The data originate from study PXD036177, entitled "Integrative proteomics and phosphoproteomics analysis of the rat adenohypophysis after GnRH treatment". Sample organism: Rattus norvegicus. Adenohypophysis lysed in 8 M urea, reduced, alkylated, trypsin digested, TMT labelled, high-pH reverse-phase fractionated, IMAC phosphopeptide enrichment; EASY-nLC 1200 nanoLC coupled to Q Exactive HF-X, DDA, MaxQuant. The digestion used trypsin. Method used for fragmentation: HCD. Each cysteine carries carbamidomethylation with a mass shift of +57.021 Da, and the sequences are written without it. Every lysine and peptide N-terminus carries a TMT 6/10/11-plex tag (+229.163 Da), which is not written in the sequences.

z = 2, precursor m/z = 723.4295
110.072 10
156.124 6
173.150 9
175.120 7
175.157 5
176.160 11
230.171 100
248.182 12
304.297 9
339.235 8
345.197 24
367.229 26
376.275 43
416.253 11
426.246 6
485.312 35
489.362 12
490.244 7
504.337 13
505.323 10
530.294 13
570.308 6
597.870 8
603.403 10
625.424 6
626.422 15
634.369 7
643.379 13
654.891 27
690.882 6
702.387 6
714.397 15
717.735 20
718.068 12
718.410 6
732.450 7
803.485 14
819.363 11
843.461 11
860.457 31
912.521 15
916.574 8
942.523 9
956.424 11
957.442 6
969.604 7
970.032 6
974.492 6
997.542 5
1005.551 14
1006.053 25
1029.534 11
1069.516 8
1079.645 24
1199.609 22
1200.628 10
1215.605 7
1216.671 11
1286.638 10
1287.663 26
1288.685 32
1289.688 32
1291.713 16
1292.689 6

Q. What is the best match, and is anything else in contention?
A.
1. HYLAEVQK: 99%

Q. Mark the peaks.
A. 376.275 (y1), 504.337 (y2), 603.403 (y3), 732.450 (y4), 803.485 (y5), 916.574 (y6), 1079.645 (y7), 367.229 (b1), 530.294 (b2), 643.379 (b3), 843.461 (b5), 942.523 (b6), 339.235 (a1), 110.072 (imm H), 230.171 (intact tag)
Likely interfering peptide: WCNEHLK (2+, m/z 722.89): 489.362 (y2), 626.422 (y3), 819.363 (b4), 956.424 (b5), 1029.534 (y6), 1069.516 (b6)